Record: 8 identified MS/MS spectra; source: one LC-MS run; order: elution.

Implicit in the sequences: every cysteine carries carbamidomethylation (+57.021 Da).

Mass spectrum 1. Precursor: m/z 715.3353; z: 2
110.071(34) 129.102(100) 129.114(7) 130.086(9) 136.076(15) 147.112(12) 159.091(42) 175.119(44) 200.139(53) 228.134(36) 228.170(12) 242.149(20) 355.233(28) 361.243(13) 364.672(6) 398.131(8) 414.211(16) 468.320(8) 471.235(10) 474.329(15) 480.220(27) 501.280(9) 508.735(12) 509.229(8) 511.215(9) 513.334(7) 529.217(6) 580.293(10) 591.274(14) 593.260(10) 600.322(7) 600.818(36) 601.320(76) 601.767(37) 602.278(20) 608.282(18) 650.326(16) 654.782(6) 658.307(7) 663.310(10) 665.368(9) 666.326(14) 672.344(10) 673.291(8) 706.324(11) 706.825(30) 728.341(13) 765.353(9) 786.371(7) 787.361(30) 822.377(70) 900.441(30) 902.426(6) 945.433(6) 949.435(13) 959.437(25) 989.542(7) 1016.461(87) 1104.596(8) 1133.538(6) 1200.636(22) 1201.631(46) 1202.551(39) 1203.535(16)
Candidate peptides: {"NLWGHGDTTMAAR": "near certain, 99%"}
PTMs: none
Molecular formula: C60H92N20O19S
Calculated monoisotopic mass: 1428.6568 Da
Matched intensity: 48%
Peak assignments: 110.071 [imm. H], 129.114 [imm. R], 159.091 [imm. W], 175.119 [y1], 200.139 [a2], 228.134 [b2], 414.211 [b3], 471.235 [b4], 480.220 [y9²⁺], 508.735 [y10²⁺], 591.274 [b5-NH3], 593.260 [y11-NH3²⁺], 601.767 [y11²⁺], 608.282 [b5], 650.326 [y6], 658.307 [y12²⁺], 706.324 [precursor-H2O²⁺], 706.825 [precursor-NH3²⁺], 765.353 [y7], 822.377 [y8], 959.437 [y9], 1016.461 [y10], 1202.551 [y11]

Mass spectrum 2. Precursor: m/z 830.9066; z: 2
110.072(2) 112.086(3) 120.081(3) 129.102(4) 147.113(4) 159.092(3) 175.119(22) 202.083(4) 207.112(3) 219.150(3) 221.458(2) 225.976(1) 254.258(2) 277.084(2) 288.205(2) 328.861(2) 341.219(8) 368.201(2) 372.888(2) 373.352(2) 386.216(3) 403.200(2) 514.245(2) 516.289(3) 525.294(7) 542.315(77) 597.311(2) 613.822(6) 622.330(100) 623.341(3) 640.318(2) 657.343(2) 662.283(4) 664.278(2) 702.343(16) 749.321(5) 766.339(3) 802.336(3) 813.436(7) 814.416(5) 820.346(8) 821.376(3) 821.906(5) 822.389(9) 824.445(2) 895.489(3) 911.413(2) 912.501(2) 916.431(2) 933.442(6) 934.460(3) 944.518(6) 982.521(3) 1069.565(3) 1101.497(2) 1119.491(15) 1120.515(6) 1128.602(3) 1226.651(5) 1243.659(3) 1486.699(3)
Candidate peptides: {"SNTDPFSAIADPNRR": "near certain, 99%"}
PTMs: none
Molecular formula: C69H109N23O25
Calculated monoisotopic mass: 1659.7965 Da
Matched intensity: 71%
Peak assignments: 112.086 [imm. R-NH3], 120.081 [imm. F], 175.119 [y1], 202.083 [b2], 403.200 [int PFSA], 525.294 [y4-NH3], 542.315 [y4], 613.822 [y11-NH3²⁺], 622.330 [y11²⁺], 640.318 [y5-NH3], 657.343 [y5], 662.283 [b6], 749.321 [b7], 802.336 [b8-H2O], 820.346 [b8], 821.906 [precursor-H2O²⁺], 822.389 [precursor-NH3²⁺], 824.445 [y7-NH3], 912.501 [y8], 933.442 [b9], 982.521 [y9-NH3], 1101.497 [b11-H2O], 1119.491 [b11], 1128.602 [y10-H2O], 1243.659 [y11], 1486.699 [b14]

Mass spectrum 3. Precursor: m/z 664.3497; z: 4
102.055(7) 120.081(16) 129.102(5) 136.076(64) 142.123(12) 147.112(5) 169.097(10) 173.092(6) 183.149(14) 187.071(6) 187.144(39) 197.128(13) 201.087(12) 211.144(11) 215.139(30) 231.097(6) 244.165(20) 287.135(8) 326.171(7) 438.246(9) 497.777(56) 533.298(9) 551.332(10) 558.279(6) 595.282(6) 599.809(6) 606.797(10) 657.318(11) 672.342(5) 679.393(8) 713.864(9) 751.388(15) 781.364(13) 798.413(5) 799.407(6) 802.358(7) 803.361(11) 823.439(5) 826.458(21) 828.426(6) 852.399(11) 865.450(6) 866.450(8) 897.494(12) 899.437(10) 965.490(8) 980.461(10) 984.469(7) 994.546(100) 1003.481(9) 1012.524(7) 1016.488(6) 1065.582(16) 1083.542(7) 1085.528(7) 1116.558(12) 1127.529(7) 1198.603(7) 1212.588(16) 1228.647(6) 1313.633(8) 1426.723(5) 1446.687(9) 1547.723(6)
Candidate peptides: {"ITEAIREQAGELDYAPAFQLGHPK": "very likely, 90%"}
PTMs: none
Molecular formula: C119H184N32O37
Calculated monoisotopic mass: 2653.3500 Da
Matched intensity: 64%
Peak assignments: 102.055 [imm. E], 120.081 [imm. F], 129.102 [y1-H2O], 136.076 [imm. Y], 147.112 [y1], 169.097 [int AP], 173.092 [int EA-CO], 187.071 [int GE], 187.144 [a2], 197.128 [b2-H2O], 201.087 [int EA], 215.139 [b2], 231.097 [int TE], 244.165 [y2], 326.171 [b3-H2O], 438.246 [y4], 497.777 [y9²⁺], 533.298 [y10²⁺], 551.332 [y5], 599.809 [b11²⁺], 672.342 [y12²⁺], 679.393 [y6], 713.864 [b13²⁺], 826.458 [y7], 897.494 [y8], 994.546 [y9], 1065.582 [y10], 1198.603 [b11], 1228.647 [y11], 1426.723 [b13]

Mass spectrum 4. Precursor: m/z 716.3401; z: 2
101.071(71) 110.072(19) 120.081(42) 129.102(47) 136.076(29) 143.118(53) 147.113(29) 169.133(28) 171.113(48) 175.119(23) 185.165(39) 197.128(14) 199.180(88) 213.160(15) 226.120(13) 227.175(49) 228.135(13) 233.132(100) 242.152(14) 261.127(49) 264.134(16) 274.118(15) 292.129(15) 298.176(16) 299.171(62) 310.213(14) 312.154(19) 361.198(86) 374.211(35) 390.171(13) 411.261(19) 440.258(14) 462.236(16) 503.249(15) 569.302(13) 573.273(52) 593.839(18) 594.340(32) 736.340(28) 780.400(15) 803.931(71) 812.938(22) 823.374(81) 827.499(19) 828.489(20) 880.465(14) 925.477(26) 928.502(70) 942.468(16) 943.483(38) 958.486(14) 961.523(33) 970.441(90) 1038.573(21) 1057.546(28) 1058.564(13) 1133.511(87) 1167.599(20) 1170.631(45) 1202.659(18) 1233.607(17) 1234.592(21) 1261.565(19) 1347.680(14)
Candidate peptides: {"AVQYFSYPDWR": "near certain, 99%"}
PTMs: none
Molecular formula: C69H90N16O18
Calculated monoisotopic mass: 1430.6619 Da
Matched intensity: 37%
Peak assignments: 101.071 [imm. Q], 120.081 [imm. F], 136.076 [imm. Y], 143.118 [a2], 171.113 [b2], 175.119 [y1], 299.171 [b3], 361.198 [y2], 462.236 [b4], 573.273 [y4], 736.340 [y5], 823.374 [y6], 970.441 [y7], 1133.511 [y8], 1261.565 [y9]
Probable second peptide in the scan: M(ox)ILEPDVVEIEK (2+), giving 147.113 [y1], 261.127 [b2], 374.211 [b3], 928.502 [y8], 1057.546 [y9], 1170.631 [y10]

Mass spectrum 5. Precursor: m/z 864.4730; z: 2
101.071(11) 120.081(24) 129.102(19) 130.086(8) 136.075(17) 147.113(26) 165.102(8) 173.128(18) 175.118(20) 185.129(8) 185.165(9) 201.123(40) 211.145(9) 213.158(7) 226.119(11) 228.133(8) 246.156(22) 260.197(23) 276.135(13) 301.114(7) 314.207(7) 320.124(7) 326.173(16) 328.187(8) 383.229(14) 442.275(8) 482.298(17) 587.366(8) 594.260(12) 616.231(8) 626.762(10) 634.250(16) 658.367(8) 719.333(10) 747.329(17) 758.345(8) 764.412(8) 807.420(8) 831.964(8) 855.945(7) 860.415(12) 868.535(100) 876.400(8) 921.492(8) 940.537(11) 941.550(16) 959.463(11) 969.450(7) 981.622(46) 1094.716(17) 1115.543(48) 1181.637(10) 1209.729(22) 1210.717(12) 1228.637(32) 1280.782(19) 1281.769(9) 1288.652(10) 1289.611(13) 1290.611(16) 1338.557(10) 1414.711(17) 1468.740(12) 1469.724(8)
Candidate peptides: {"TVLSVLGVNHFDADLK": "very likely, 90%"}
PTMs: none
Molecular formula: C78H126N20O24
Calculated monoisotopic mass: 1726.9254 Da
Matched intensity: 31%
Peak assignments: 120.081 [imm. F], 129.102 [y1-H2O], 130.086 [y1-NH3], 147.113 [y1], 173.128 [a2], 201.123 [b2], 260.197 [y2], 314.207 [b3], 383.229 [b4-H2O], 482.298 [b5-H2O], 764.412 [y14²⁺], 959.463 [y8], 1115.543 [y10], 1228.637 [y11], 1468.740 [b14]

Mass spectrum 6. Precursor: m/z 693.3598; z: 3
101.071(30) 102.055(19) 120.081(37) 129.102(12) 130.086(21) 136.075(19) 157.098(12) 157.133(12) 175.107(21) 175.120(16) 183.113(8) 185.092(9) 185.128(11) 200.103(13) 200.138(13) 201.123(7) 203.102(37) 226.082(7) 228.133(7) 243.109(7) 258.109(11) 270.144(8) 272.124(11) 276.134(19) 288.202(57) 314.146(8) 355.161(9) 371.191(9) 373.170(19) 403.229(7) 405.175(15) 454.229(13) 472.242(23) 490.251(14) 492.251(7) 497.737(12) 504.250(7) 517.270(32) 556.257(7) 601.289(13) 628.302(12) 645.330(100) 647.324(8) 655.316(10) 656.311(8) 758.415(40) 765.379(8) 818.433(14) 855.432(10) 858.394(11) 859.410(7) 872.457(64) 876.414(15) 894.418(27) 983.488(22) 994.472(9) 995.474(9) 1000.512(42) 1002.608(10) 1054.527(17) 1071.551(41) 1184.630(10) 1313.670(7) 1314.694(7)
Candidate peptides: {"TTSTVFQELAQNIQNDIR": "very likely, 90%"}
PTMs: none
Molecular formula: C88H144N26O32
Calculated monoisotopic mass: 2077.0440 Da
Matched intensity: 79%
Peak assignments: 101.071 [imm. Q], 102.055 [imm. E], 120.081 [imm. F], 157.133 [int LA-CO], 175.107 [a2], 175.120 [y1], 183.113 [int TV-H2O], 185.092 [b2-H2O], 185.128 [int LA], 200.103 [int AQ], 200.138 [int NI-CO], 201.123 [int TV], 203.102 [b2], 228.133 [int NI], 243.109 [int QN], 258.109 [int QE], 272.124 [b3-H2O], 276.134 [int FQ], 288.202 [y2], 314.146 [int AQN], 371.191 [int QEL], 373.170 [b4-H2O], 403.229 [y3], 405.175 [int FQE], 472.242 [b5-H2O], 490.251 [b5], 492.251 [y8-NH3²⁺], 517.270 [y4], 628.302 [y5-NH3], 645.330 [y5], 758.415 [y6], 765.379 [b7], 855.432 [y7-NH3], 872.457 [y7], 876.414 [b8-H2O], 894.418 [b8], 983.488 [y8-NH3], 1000.512 [y8], 1054.527 [y9-NH3], 1071.551 [y9], 1184.630 [y10], 1313.670 [y11]

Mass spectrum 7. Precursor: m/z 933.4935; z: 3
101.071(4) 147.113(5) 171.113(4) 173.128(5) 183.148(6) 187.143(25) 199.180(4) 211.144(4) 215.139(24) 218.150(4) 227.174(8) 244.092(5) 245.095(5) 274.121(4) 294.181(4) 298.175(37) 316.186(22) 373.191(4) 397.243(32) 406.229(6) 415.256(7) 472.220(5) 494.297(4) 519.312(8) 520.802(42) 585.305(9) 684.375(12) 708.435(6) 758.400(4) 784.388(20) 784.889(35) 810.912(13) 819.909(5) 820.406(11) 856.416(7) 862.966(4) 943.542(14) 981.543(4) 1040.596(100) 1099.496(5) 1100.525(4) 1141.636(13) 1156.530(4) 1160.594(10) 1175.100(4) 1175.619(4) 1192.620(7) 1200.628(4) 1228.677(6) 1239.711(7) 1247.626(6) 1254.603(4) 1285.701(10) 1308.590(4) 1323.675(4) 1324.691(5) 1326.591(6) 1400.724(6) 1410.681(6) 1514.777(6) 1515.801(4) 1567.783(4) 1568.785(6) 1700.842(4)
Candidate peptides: {"TITVPTICIVGDQDGSTPPDLVLSTAK": "very likely, 90%"}
PTMs: only the fixed ones
Molecular formula: C121H204N30O43S
Calculated monoisotopic mass: 2797.4419 Da
Matched intensity: 62%
Peak assignments: 101.071 [imm. Q], 147.113 [y1], 187.143 [a2], 215.139 [b2], 218.150 [y2], 244.092 [int DQ], 274.121 [int IC], 298.175 [b3-H2O], 316.186 [b3], 373.191 [int CIV], 397.243 [b4-H2O], 406.229 [y4], 415.256 [b4], 472.220 [int PTIC], 494.297 [b5-H2O], 519.312 [y5], 520.802 [y10²⁺], 585.305 [int PTICI], 684.375 [int PTICIV], 943.542 [y9], 981.543 [b9-H2O], 1040.596 [y10], 1141.636 [y11], 1228.677 [y12], 1285.701 [y13], 1400.724 [y14], 1700.842 [y17]

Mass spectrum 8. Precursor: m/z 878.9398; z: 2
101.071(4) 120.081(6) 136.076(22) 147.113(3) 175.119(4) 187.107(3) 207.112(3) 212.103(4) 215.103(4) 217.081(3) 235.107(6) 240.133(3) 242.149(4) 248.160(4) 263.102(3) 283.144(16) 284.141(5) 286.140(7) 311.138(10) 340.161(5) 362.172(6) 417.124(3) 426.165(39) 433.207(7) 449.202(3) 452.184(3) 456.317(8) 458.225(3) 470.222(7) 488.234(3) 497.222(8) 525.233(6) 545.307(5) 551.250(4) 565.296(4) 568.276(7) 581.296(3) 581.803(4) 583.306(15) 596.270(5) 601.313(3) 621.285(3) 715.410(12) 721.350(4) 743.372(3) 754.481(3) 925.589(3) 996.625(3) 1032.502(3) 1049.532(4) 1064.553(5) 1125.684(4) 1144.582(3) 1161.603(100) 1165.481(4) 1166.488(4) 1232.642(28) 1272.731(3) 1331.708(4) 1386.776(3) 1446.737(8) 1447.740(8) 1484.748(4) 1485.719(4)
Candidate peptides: {"YFDVAPWYGLGLAER": "near certain, 99%"}
PTMs: none
Molecular formula: C85H117N19O22
Calculated monoisotopic mass: 1755.8621 Da
Matched intensity: 69%
Peak assignments: 120.081 [imm. F], 136.076 [imm. Y], 175.119 [y1], 187.107 [int DV-CO], 215.103 [int DV], 235.107 [int FD-CO], 242.149 [int GLA], 263.102 [int FD], 283.144 [a2], 284.141 [int PW], 286.140 [int DVA], 311.138 [b2], 362.172 [int FDV], 426.165 [b3], 433.207 [int FDVA], 525.233 [b4], 545.307 [y5], 568.276 [a5], 596.270 [b5], 715.410 [y7], 1064.553 [y9], 1144.582 [y10-NH3], 1161.603 [y10], 1232.642 [y11], 1331.708 [y12], 1446.737 [y13], 1447.740 [y13 isotope]

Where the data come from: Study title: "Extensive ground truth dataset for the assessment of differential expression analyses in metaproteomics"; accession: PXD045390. Proteolysis was carried out with trypsin. The spectra come from Orbitrap Exploris 480, and fragmentation was by HCD.